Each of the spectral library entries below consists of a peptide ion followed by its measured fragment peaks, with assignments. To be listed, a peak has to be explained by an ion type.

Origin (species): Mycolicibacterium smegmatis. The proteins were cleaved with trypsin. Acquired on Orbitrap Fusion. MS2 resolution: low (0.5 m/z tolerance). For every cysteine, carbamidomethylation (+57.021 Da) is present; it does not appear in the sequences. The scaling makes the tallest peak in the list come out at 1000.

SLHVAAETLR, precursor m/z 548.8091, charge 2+
173.13|152 = a2
175.16|229 = y1
290.16|49 = b6^2
320.19|293 = b3-H2O
338.16|668 = b3
372.30|51 = y3-NH3
389.28|89 = y3
409.33|44 = a4
437.26|89 = b4
448.86|445 = y8^2
508.31|67 = b5
518.20|48 = y4
589.33|189 = y5
660.41|1000 = y6
661.37|145 = y6 isotope
759.49|786 = y7
760.47|162 = y7 isotope
896.55|132 = y8
Match probability: 0.99